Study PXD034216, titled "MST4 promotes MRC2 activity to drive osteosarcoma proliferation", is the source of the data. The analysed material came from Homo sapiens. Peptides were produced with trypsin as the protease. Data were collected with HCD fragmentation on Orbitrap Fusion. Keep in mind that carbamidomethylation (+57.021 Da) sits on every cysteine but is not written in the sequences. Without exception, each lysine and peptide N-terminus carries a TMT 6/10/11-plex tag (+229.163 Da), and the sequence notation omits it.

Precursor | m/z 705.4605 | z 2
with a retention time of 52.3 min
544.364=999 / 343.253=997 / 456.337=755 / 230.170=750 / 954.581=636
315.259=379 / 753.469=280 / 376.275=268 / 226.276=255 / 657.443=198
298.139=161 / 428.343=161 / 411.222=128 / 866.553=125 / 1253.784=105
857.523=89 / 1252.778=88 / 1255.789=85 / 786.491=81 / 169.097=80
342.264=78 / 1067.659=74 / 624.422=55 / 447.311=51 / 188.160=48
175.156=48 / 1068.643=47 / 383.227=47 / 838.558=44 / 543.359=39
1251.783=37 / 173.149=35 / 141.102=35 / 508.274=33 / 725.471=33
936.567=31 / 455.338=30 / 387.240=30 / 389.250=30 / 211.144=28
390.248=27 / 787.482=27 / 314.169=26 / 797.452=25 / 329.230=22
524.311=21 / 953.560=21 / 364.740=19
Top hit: LLPAELPAK 99%
PTMs: only the fixed ones
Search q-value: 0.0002
Source protein: DNA-dependent protein kinase catalytic subunit (PRKDC, P78527)
Protein's organism: Homo sapiens
Neutral mass: 1408.906 Da
Residues the ladder does not order: none
Marked peaks:
internal PA-CO 141.10
internal PA 169.10
internal LP 211.14
cleaved tag 230.17
internal PAE 298.14
internal AEL 314.17
a1 315.26
y4^2 329.23
b1 343.25
y1 376.28
internal LPAE 411.22
a2 428.34
y2 447.31
b2 456.34
internal PAELP 508.27
y3 544.36
b4 624.42
y4 657.44
a5 725.47
b5 753.47
y5 786.49
a6 838.56
y6 857.52
b6 866.55
y7-H2O 936.57
y7 954.58
y8 1067.66